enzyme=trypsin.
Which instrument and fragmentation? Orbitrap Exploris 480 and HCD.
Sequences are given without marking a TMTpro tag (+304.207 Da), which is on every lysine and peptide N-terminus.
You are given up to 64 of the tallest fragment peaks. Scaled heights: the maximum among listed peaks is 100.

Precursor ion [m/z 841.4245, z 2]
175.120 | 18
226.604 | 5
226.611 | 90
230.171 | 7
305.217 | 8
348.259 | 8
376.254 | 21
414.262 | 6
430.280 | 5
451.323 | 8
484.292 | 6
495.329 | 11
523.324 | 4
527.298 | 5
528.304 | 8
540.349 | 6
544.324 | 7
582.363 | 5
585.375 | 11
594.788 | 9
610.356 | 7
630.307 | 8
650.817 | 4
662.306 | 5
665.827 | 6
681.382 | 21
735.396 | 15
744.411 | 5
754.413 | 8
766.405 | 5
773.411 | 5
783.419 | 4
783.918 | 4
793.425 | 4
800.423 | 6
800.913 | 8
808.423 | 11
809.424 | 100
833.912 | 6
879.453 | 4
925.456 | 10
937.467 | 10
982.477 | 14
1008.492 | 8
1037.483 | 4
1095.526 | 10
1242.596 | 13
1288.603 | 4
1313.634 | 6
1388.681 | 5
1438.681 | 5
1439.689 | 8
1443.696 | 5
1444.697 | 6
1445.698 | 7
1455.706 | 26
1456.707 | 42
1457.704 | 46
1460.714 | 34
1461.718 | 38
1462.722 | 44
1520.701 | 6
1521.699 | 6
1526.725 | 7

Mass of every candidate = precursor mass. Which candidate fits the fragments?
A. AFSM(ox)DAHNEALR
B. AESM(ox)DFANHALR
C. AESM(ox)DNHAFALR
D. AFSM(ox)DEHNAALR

Choice D, AFSM(ox)DEHNAALR.

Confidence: confident, 99%
Explained peaks:
y1	175.120
y4	430.280
y5	544.324
y6	681.382
y8	925.456
b1	376.254
b2	523.324
b3	610.356
b9++	662.306
y5-NH3	527.298
y9-CH4SO	1008.492
y10-CH4SO	1095.526
y11-CH4SO	1242.596
b5-CH4SO	808.423
b6-CH4SO	937.467
a1	348.259
a2	495.329
a3	582.363
parent-CH4SO++	809.424
tag ion	305.217